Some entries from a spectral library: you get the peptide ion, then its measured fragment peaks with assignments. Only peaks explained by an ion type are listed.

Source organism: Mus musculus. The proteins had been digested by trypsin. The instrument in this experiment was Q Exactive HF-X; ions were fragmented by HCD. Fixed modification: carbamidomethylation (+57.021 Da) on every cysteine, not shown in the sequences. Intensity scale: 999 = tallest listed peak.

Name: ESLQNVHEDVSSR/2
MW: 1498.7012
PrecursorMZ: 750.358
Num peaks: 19
110.071 139 immonium H
175.119 174 y1
199.071 113 b2-H2O
217.081 113 b2
312.156 119 b3-H2O
349.182 175 y3
448.250 291 y4
521.741 110 y9^2+
554.260 102 b5-H2O
563.278 183 y5
577.268 176 y10-NH3^2+
585.781 119 y10^2+
642.325 228 y11^2+
692.316 382 y6
741.352 814 parent-H2O^2+
829.380 999 y7
928.442 248 y8
1042.490 483 y9
1170.550 128 y10
Confidence in the match: near certain, 99%

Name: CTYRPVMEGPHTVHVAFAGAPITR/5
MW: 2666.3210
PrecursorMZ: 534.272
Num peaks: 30
104.053 194 immonium M
110.072 299 immonium H
120.081 580 immonium F
133.043 50 a1
136.076 100 immonium Y
173.129 164 int(TV-CO)
175.119 115 y1
191.118 68 int(AF-CO)
201.123 67 int(TV)
219.113 75 int(AF)
231.114 59 int(VM)
243.656 811 y4^2+
276.136 52 int(FAG)
276.169 216 y2
389.251 271 y3
486.304 999 y4
555.927 565 b14^3+
588.949 219 b15^3+
612.629 436 b16^3+
614.364 389 y6
661.649 97 b17^3+
704.337 134 b19^3+
715.321 71 b12^2+
755.852 102 b13-H2O^2+
764.856 171 b13^2+
824.877 58 b14-NH3^2+
832.472 149 y8
833.380 528 b14^2+
882.925 67 b15^2+
918.440 125 b16^2+
Confidence in the match: near certain, 99%

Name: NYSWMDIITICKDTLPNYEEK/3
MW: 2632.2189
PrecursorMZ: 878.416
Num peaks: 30
129.103 161 y1-H2O
130.086 58 y1-NH3
136.076 487 immonium Y
147.113 129 y1
159.092 155 immonium W
201.123 64 int(DI-CO)
215.139 56 int(IT)
229.118 58 int(DI)
250.119 999 a2
261.088 97 b2-NH3
274.119 98 int(SW)
278.114 487 b2
347.134 158 b3-H2O
365.146 130 b3
520.184 74 int(SWMD)
698.826 54 y11^2+
779.356 406 y6
805.892 110 y13^2+
862.426 121 y14^2+
892.442 65 y7
918.970 64 y15^2+
976.498 147 y16^2+
1042.008 195 y17^2+
1108.508 80 y9
1135.056 202 y18^2+
1178.572 323 y19^2+
1236.611 58 y10
1396.664 116 y11
1397.645 94 b11
1610.764 92 y13
Confidence in the match: near certain, 99%

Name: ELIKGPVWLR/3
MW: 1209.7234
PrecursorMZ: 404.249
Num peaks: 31
102.056 39 a1
127.087 46 int(GP-CO)
155.081 43 int(GP)
158.093 30 y1-NH3
159.092 483 immonium W
169.134 41 int(PV-CO)
175.119 311 y1
197.129 166 int(PV)
215.139 145 a2
229.132 195 y3-NH3^2+
233.655 29 b4-H2O^2+
237.645 42 y3^2+
242.185 47 int(IK)
258.161 217 int(VW-CO)
283.177 32 int(KGP)
286.156 48 int(VW)
288.203 373 y2
335.705 38 y5^2+
338.209 31 b3-H2O
382.245 131 int(KGPV)
428.264 210 y7^2+
457.257 33 y3-NH3
466.302 38 b4-H2O
474.283 999 y3
484.806 50 y8^2+
523.324 492 b5-H2O
573.351 156 y4
620.377 362 b6-H2O
670.404 53 y5
719.448 40 b7-H2O
727.424 230 y6
Confidence in the match: near certain, 99%

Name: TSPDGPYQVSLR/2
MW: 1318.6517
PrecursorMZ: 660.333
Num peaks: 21
136.076 73 immonium Y
161.092 151 a2
175.119 87 y1
185.092 91 int(SP)
189.087 123 b2
213.087 234 int(PD)
270.108 95 int(PDG)
288.204 36 y2
375.235 174 y3
431.743 58 y7^2+
460.255 67 y8^2+
474.304 123 y4
557.289 202 y10-H2O^2+
566.294 999 y10^2+
602.365 99 y5
609.810 74 y11^2+
765.430 39 y6
862.480 160 y7
919.501 380 y8
1034.527 245 y9
1131.579 179 y10
Confidence in the match: near certain, 99%